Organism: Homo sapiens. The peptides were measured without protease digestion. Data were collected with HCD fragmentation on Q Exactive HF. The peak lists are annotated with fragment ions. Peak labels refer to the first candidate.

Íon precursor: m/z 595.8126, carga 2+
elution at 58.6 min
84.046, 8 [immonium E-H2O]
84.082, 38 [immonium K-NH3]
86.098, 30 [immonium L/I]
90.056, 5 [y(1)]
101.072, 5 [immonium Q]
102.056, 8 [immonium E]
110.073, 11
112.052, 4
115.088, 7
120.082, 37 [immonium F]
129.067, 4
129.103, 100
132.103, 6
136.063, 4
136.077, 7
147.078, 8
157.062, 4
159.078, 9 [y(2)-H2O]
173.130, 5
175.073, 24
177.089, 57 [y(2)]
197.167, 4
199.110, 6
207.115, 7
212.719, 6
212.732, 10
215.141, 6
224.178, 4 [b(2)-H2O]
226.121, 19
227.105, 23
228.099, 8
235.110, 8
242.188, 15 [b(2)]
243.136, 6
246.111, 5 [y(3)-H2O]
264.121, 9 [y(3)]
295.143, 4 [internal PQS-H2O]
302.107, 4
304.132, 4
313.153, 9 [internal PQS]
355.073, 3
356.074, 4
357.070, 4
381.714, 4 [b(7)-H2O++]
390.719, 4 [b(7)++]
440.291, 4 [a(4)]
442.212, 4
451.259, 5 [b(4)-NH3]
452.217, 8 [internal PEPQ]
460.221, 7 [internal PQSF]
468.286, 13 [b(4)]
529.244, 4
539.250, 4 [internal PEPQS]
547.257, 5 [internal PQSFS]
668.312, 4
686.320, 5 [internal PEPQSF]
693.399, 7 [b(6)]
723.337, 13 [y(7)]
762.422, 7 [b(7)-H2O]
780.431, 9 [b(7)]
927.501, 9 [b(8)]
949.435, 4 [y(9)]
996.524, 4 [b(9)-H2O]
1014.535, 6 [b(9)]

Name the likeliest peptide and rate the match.
KLPEPQSFSSA
Estimated confidence: 99%
Next best: none

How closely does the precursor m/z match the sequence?
The deviation from the calculated m/z of 595.8062 is +10.7 ppm.

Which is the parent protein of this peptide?
Spartin (SPART, Q8N0X7), residues 125 to 135.